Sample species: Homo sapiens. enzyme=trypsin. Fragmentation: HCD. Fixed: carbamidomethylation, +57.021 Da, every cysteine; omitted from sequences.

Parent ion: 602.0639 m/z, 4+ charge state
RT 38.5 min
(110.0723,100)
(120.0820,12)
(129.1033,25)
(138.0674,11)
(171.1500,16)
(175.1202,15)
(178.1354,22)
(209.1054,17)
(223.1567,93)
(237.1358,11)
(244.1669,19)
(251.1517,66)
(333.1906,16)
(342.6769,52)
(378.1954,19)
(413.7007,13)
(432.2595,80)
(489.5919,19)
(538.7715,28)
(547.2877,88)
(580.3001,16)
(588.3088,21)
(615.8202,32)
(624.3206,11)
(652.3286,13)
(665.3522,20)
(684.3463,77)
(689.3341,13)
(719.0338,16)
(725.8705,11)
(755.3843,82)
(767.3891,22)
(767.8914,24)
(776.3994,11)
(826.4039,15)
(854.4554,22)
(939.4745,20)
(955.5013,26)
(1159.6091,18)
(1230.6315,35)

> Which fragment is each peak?
175.1202  y1
333.1906  y3
432.2595  y4
547.2877  y5
684.3463  y6
342.6769  y6 2+
755.3843  y7
378.1954  y7 2+
854.4554  y8
955.5013  y9
580.3001  y11 2+
1230.6315  y12
615.8202  y12 2+
665.3522  y13 2+
489.5919  y14 3+
719.0338  y21 3+
251.1517  b2
939.4745  b9
538.7715  b10 2+
588.3088  b11 2+
725.8705  b14 2+
776.3994  b15 2+
826.4039  y16-NH3 2+
767.3891  b15-H2O 2+
223.1567  a2
209.1054  internal AH
237.1358  internal HV
110.0723  imm(H)
120.0820  imm(F)
767.8914  b15-H2O 2+ 13C

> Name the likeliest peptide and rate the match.
#1 HIKATDAMAHVAGFTVAHDVSAR (99%)

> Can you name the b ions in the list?
b2, b9, b10, b11, b14 and b15.

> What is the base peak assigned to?
For m/z 110.0723, the assignment is imm(H): the immonium ion of histidine.

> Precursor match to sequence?
The error is +8.1 ppm, given a calculated m/z of 602.0590.

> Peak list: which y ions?
y1, y3, y4, y5, y6, y7, y8, y9, y11, y12, y13, y14 and y21.